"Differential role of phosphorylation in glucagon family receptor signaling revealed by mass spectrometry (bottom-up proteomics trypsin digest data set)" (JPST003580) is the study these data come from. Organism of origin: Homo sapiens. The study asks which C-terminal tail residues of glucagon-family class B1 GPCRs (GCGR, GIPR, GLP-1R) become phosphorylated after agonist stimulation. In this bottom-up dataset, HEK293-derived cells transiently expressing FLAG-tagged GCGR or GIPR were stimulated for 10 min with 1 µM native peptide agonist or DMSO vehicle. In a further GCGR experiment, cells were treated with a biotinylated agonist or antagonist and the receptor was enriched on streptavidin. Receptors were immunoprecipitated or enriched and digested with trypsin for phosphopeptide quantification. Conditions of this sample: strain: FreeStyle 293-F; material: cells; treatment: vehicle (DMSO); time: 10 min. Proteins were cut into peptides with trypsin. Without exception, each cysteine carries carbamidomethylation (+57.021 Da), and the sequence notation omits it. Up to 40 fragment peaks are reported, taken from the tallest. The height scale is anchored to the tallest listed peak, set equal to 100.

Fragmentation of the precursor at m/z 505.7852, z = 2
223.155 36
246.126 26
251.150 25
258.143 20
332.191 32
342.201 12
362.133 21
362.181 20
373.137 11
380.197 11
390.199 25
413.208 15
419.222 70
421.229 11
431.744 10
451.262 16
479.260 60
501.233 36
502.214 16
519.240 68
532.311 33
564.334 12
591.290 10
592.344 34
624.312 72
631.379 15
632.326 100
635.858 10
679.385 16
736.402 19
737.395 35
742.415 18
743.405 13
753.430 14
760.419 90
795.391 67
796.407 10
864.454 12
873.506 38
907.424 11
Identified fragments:
  332.191 y3 +GQK
  419.222 y4 +S
  532.311 y5 +I
  631.379 y6 +V
  760.419 y7 +E
  873.506 y8 +L
  251.150 b2 +HL
  380.197 b3 +E
  479.260 b4 +V
  592.344 b5 +I
  679.385 b6 +S
  736.402 b7 +G
  864.454 b8 +Q
  258.143 y2-NH3
  742.415 y7-H2O
  743.405 y7-NH3
  362.181 b3-H2O
  223.155 a2
  342.201 LEV internal
Plausible peptides:
#1 HLEVISGQK: very strong, 99%
Modifications: none | Molecular formula: C44H75N13O14 | Error: +0.2 ppm | Share of listed intensity explained: 49% | Bonds covered: 8 of 8 | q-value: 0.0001 | Protein match: Protein CIP2A (CIP2A, Q8TCG1) | Position in protein: 32-40 | Protein's organism: Homo sapiens | Neutral mass: 1009.556 Da